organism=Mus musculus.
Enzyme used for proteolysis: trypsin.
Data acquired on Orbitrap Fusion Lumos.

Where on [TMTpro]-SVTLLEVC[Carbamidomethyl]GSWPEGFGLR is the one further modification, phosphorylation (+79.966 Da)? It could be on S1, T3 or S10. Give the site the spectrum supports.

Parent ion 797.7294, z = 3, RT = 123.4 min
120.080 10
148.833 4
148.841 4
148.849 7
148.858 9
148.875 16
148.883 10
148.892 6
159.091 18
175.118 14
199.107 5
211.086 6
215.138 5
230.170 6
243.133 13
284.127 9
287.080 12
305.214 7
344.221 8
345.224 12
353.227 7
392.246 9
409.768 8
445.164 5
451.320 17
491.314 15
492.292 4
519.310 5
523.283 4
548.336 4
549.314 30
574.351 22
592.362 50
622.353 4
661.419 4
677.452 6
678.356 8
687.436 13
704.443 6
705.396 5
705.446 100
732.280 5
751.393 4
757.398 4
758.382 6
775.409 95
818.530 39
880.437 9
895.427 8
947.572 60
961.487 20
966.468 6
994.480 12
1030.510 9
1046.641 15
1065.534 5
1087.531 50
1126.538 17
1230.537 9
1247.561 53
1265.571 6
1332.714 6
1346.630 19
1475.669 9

Evidence: b3 at 592.362, b4 at 705.446 and b6 at 947.572. Fits S10. Does not fit T3. Placement on S10 fits b3 at 592.362, b4 at 705.446 and b6 at 947.572; placement on S1 does not. Assigned site S10: [TMTpro]-SVTLLEVC[Carbamidomethyl]GS[Phospho]WPEGFGLR.

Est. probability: 0.99
Ions assigned:
120.080 F immonium
159.091 W immonium
175.118 y1
215.138 int(TL)
243.133 int(LE)
305.214 tag ion
345.224 y3
392.246 b1
491.314 b2
492.292 y4
549.314 y5
574.351 b3-H2O
592.362 b3
677.452 a4
678.356 y6
687.436 b4-H2O
705.446 b4
757.398 y7-H2O
758.382 y7-NH3
775.409 y7
818.530 b5
947.572 b6
961.487 y8
1030.510 y9-H3PO4
1046.641 b7
1087.531 y10-H3PO4
1247.561 y11-H3PO4
1332.714 b10-H3PO4
1346.630 y12-H3PO4
1475.669 y13-H3PO4